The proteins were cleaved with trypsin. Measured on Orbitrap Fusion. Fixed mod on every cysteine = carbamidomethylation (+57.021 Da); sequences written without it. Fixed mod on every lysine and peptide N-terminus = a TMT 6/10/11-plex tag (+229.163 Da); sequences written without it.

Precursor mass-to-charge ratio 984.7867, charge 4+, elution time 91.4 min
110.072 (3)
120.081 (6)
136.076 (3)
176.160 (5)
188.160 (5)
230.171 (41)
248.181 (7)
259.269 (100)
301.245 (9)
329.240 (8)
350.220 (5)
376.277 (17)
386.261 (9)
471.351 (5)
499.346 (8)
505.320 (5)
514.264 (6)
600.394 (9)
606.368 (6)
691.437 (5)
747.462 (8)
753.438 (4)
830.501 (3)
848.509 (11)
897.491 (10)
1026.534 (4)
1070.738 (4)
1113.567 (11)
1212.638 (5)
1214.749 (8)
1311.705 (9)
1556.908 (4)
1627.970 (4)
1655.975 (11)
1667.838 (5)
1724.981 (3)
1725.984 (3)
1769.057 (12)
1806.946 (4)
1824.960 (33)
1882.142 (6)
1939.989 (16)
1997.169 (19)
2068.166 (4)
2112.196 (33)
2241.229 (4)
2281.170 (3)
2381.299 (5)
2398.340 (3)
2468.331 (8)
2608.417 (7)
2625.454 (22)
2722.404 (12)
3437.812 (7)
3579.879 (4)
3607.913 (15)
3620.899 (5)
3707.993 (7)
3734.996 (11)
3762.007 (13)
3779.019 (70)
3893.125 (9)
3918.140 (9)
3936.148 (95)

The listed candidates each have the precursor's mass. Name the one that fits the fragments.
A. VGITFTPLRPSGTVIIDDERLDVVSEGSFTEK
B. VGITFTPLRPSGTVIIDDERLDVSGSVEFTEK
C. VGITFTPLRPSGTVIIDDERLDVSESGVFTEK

VGITFTPLRPSGTVIIDDERLDVVSEGSFTEK, candidate A. The counts of b and y ions that match are 30 for A, 27 for B and 27 for C.

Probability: 99%
Peak identities:
376.277 → y1 +K
505.320 → y2 +E
606.368 → y3 +T
753.438 → y4 +F
897.491 → y6 +GS
1026.534 → y7 +E
1113.567 → y8 +S
1212.638 → y9 +V
1311.705 → y10 +V
1824.960 → y14
1939.989 → y15 +D
2281.170 → y18 +IID
2722.404 → y23
3437.812 → y29
3607.913 → y31 +GI
329.240 → b1 +V
386.261 → b2 +G
499.346 → b3 +I
600.394 → b4 +T
747.462 → b5 +F
848.509 → b6 +T
1214.749 → b9 +PLR
1556.908 → b13
1655.975 → b14 +V
1769.057 → b15 +I
1882.142 → b16 +I
1997.169 → b17 +D
2112.196 → b18 +D
2241.229 → b19 +E
2625.454 → b22 +RLD
1806.946 → y14-H2O
830.501 → b6-H2O
2608.417 → b22-NH3
301.245 → a1
471.351 → a3
1627.970 → a14
3936.148 → prec
514.264 → internal DERL
120.081 → imm(F)
230.171 → intact tag